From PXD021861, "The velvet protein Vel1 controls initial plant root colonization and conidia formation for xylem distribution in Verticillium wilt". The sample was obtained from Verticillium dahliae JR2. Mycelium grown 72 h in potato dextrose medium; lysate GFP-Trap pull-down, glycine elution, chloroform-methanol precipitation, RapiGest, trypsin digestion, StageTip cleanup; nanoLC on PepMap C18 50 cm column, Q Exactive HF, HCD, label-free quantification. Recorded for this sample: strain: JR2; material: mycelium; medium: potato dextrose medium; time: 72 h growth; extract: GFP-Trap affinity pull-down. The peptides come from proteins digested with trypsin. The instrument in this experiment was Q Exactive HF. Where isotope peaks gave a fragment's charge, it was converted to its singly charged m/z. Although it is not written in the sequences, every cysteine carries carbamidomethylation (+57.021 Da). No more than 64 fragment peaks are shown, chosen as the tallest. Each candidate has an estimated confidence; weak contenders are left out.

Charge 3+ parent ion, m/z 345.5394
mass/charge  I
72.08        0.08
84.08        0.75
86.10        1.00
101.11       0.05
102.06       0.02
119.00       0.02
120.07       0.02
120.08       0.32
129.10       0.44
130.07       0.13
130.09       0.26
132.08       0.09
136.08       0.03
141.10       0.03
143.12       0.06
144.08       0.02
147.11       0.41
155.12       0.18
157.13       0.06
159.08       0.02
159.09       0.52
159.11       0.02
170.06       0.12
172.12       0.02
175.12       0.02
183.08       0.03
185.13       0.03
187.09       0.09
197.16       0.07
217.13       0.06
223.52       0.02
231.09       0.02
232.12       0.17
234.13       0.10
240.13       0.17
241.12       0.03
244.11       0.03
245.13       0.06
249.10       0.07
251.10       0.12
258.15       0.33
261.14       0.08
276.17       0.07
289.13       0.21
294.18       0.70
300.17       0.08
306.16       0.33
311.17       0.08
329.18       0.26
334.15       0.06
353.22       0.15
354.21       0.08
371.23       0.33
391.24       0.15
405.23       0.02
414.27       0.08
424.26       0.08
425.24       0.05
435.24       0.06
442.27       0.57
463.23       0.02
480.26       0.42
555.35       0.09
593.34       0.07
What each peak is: [(147.11, "y1"), (294.18, "y2"), (480.26, "y3"), (593.34, "y4"), (258.15, "b2"), (371.23, "b3"), (442.27, "b4"), (555.35, "b5"), (129.10, "y1-H2O"), (130.09, "y1-NH3"), (276.17, "y2-H2O"), (463.23, "y3-NH3"), (232.12, "y3-NH3++"), (240.13, "b2-H2O"), (241.12, "b2-NH3"), (353.22, "b3-H2O"), (354.21, "b3-NH3"), (424.26, "b4-H2O"), (425.24, "b4-NH3"), (101.11, "a1"), (414.27, "a4"), (157.13, "IA-CO internal"), (185.13, "IA internal"), (300.17, "LW internal"), (306.16, "WF-CO internal"), (334.15, "WF internal"), (84.08, "K-NH3 immonium"), (86.10, "L/I immonium"), (102.06, "E immonium"), (120.08, "F immonium"), (159.09, "W immonium")]
Proposed sequence: KEIALWFK
ID confidence: almost certain
PTMs: none | Chemical formula: C52H79N11O11 | Mass error: +0.3 ppm | Bond coverage: 6 of 7 | Measured neutral mass: 1033.596 Da | Order not fixed by the main ion series: K1-E2